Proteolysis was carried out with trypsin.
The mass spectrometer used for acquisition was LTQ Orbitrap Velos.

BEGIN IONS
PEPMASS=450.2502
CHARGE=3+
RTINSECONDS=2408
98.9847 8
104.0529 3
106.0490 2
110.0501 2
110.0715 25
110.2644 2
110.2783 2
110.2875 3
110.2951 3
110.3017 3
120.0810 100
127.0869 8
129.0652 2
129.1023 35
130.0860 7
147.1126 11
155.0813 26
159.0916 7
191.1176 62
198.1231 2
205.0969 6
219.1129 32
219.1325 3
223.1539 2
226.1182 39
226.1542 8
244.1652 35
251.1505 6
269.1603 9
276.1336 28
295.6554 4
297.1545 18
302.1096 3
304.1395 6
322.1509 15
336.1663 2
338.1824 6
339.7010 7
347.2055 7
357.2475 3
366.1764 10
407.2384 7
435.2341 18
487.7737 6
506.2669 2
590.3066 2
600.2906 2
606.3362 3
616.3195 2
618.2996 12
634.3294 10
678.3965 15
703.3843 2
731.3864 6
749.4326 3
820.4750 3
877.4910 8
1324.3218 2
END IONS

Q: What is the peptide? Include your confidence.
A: AFGVPGAAPSHLPK
Reliability: high, 99%
Lower-ranked matches: none close

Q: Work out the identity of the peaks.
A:
110.07 imm(H)
120.08 imm(F)
127.09 internal PG-28
129.07 internal GA
129.10 y1-18
130.09 y1-17
147.11 y1
155.08 internal PG
191.12 a2
205.10 internal FG
219.11 b2
223.15 internal HL-28
226.12 internal PGA
226.15 y2-18
244.17 y2
251.15 internal HL
276.13 b3
297.15 internal PGAA
304.14 internal PSH-18
322.15 internal PSH
338.18 internal SHL
339.70 y6^2
357.25 y3
435.23 internal PSHL
487.77 y10^2
678.40 y6
749.43 y7
820.48 y8
877.49 y9